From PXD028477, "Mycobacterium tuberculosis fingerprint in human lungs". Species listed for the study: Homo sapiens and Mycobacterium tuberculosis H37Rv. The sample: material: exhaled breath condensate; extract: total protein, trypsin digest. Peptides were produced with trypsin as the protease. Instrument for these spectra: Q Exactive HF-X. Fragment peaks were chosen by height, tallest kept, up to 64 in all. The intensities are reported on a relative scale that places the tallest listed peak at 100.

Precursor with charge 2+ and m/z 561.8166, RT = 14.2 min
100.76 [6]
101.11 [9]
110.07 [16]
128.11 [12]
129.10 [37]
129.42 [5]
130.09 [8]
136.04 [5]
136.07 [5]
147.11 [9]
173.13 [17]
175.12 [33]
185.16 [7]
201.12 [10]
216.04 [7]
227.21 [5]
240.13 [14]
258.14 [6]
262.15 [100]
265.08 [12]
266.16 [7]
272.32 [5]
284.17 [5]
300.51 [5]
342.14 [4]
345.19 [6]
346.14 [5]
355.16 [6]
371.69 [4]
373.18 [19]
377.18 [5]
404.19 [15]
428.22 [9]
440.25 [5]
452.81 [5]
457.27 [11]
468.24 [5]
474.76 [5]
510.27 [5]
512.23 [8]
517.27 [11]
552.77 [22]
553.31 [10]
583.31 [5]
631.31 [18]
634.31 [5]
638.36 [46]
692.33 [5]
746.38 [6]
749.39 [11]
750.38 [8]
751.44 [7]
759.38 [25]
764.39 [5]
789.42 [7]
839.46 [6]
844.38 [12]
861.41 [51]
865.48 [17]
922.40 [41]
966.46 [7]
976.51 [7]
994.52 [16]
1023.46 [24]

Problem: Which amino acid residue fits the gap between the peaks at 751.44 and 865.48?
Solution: Gap 114.04: asparagine (N), residue mass 114.04.

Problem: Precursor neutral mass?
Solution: Evaluating 2 × (m/z − 1.00728) gives 1121.619 Da.

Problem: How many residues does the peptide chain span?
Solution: A total of 10 residues.

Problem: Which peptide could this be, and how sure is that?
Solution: KENLPISGHK
Conf.: firm

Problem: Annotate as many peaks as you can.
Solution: {"y5-H2O++": 262.15, "y6": 638.36, "y1-H2O": 129.10, "y8": 865.48, "imm(H)": 110.07, "y9": 994.52, "b2-H2O": 240.13, "y4": 428.22, "y1": 147.11, "a1": 101.11, "y1-NH3": 130.09, "y7": 751.44, "b9": 976.51, "y2-H2O": 266.16, "b3-NH3": 355.16, "b2": 258.14, "b8": 839.46, "y2": 284.17, "b4-NH3": 468.24}

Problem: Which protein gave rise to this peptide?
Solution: Filaggrin (FLG, P20930, Homo sapiens), residues 91 to 100.

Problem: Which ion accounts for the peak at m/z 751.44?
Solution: m/z: 751.44 | Ion: y7 | Description: the last 7 residues (LPISGHK), charge 1+

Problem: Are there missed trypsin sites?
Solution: Number missed: 1, directly after K1.